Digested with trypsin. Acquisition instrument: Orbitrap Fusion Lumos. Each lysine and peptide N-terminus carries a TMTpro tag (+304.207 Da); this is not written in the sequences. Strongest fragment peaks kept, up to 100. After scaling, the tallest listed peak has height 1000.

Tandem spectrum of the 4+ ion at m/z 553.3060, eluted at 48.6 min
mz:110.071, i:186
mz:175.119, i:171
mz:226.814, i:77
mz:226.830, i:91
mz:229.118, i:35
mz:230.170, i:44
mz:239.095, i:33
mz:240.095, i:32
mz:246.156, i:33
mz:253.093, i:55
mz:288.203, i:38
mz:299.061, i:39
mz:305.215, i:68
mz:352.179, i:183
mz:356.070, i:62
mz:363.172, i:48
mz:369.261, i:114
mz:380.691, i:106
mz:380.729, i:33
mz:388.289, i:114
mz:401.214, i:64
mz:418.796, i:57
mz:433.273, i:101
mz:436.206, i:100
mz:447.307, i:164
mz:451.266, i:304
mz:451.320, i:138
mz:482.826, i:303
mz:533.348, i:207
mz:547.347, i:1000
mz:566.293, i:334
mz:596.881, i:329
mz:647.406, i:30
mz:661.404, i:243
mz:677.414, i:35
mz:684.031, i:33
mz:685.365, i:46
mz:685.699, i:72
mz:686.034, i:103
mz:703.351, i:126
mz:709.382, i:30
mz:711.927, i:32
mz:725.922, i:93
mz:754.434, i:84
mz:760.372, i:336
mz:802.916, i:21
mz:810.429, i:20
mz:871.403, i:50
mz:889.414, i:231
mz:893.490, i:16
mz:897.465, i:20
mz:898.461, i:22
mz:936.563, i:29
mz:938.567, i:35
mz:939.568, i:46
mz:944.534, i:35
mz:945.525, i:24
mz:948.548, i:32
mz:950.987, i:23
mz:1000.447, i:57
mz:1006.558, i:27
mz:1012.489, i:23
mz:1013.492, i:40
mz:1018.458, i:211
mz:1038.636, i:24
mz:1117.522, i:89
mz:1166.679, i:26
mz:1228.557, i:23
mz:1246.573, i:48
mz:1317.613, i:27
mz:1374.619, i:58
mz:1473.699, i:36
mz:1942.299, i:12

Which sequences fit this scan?
KVGAEVEEGHDYIR (confidence 99%)

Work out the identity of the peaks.
175.119 y1; 288.203 y2; 451.266 y3; 566.293 y4; 703.351 y5; 352.179 y5^2+; 760.372 y6; 380.691 y6^2+; 889.414 y7; 1018.458 y8; 1117.522 y9; 1246.573 y10; 1317.613 y11; 1374.619 y12; 1473.699 y13; 369.261 b1^2+; 418.796 b2^2+; 447.307 b3^2+; 482.826 b4^2+; 547.347 b5^2+; 596.881 b6^2+; 661.404 b7^2+; 725.922 b8^2+; 754.434 b9^2+; 871.403 y7-H2O; 436.206 y7-H2O^2+; 1000.447 y8-H2O; 1228.557 y10-H2O; 229.118 internal-EV; 253.093 internal-HD; 110.071 immonium H; 305.215 cleaved tag

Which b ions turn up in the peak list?
b1, b2, b3, b4, b5, b6, b7, b8 and b9.

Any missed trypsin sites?
1: after K1.

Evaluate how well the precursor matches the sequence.
Referenced to the computed m/z of 553.3070, the error is -1.8 ppm.